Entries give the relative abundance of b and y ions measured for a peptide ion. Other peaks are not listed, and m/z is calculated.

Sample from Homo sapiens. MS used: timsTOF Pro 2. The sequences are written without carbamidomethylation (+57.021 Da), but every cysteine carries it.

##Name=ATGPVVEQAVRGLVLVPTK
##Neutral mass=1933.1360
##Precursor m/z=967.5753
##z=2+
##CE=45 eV
Product m/z	Relative intensity	annotation
345.213	100	y3
654.346	52	b7
656.434	24	y6
853.441	87	b9
1278.716	51	b13
1377.785	48	b14
1490.869	71	b15
1508.916	56	y14

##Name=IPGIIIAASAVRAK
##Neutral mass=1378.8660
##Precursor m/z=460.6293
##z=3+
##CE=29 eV
Product m/z	Relative intensity	annotation
268.166	67	b3
272.682	100	y5^2
316.198	80	y6^2
351.716	71	y7^2
381.250	67	b4
387.235	85	y8^2
473.319	57	y4
494.334	76	b5
544.357	69	y5
585.372	85	y12^2
607.418	38	b6
631.389	79	y6
633.898	55	y13^2
678.455	35	b7
702.426	58	y7
773.463	81	y8
886.547	25	y9
999.631	35	y10

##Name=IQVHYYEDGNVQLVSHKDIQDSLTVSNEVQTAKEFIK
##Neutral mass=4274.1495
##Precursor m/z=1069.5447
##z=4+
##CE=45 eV
Product m/z	Relative intensity	annotation
641.341	26	b5
697.370	100	y12^2
804.404	22	b6
1063.615	26	y9
1075.571	43	y19^2
1105.495	38	b9
1241.604	57	b21^2
1306.700	15	y11
1393.732	37	y12

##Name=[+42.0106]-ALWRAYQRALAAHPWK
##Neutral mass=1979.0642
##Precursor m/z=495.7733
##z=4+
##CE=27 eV
Product m/z	Relative intensity	annotation
333.192	66	y2
430.245	48	y3
544.293	59	b8^2
638.341	31	y5
640.357	74	b5
671.873	45	b11^2
707.391	100	b12^2
709.378	51	y6
775.921	66	b13^2
803.420	21	b6

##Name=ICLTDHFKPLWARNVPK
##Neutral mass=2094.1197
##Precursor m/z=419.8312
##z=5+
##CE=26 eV
Product m/z	Relative intensity	annotation
274.122	54	b2
342.711	99	y6^2
435.751	64	y7^2
457.277	35	y4
540.819	69	y9^2
613.378	100	y5
684.415	73	y6
870.494	63	y7
887.408	53	b7
983.578	52	y8
1080.631	29	y9

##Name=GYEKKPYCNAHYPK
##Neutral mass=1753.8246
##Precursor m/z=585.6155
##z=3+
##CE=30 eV
Product m/z	Relative intensity	annotation
244.166	79	y2
478.230	72	b4
513.739	55	b8^2
639.308	65	y10^2
674.809	78	b11^2
703.377	58	b6
729.368	33	y6
767.877	100	y12^2
1149.515	7	y9

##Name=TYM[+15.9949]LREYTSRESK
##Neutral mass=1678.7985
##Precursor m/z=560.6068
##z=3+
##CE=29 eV
Product m/z	Relative intensity	annotation
412.154	28	b3
435.719	36	y7^2
578.291	54	y9^2
606.321	27	y5
634.833	57	y10^2
681.339	34	b5
707.368	31	y6
708.351	100	y11^2
723.838	33	b11^2
789.883	77	y12^2
810.381	24	b6
870.432	21	y7

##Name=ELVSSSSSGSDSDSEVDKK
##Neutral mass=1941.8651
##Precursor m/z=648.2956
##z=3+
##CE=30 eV
Product m/z	Relative intensity	annotation
243.134	41	b2
429.234	42	b4
454.222	33	y8^2
489.303	17	y4
627.278	37	y12^2
670.794	43	y13^2
714.310	56	y14^2
757.826	51	y15^2
801.342	100	y16^2
820.405	27	y7
850.876	45	y17^2

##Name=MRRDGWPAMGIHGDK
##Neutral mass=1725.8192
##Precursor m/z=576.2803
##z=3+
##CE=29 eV
Product m/z	Relative intensity	annotation
262.140	86	y2
280.142	76	b4^2
319.161	56	y3
379.187	100	y7^2
401.693	65	b6^2
444.250	74	b3
450.219	39	b7^2
456.220	61	y4
463.232	77	y9^2
485.737	65	b8^2
551.258	50	b9^2
559.277	75	b4
569.304	92	y5
579.768	60	b10^2
626.326	17	y6
636.310	70	b11^2
642.296	43	y12^2
704.840	71	b12^2
733.351	89	b13^2
757.366	60	y7
790.864	78	b14^2
798.397	68	y14^2
802.378	7	b6
828.403	28	y8
925.456	18	y9
1168.557	38	y11
1283.584	29	y12

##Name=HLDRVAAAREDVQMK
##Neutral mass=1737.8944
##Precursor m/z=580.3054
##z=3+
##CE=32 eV
Product m/z	Relative intensity	annotation
505.280	28	y4
560.305	36	b10^2
609.319	77	y11^2
617.818	71	b11^2
620.307	44	y5
667.352	50	b12^2
687.370	7	y12^2
731.381	51	b13^2
796.902	42	b14^2
801.425	100	y14^2
834.458	67	b8

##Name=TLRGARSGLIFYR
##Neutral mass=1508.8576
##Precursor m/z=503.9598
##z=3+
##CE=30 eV
Product m/z	Relative intensity	annotation
338.182	65	y2
371.240	31	b3
400.230	56	b8^2
428.262	51	b4
456.772	51	b9^2
485.251	81	y3
499.299	36	b5
513.314	97	b10^2
541.809	59	y9^2
570.320	72	y10^2
586.849	41	b11^2
598.335	100	y4
655.400	75	b6
668.380	32	b12^2
711.419	38	y5
768.440	43	y6
855.472	20	y7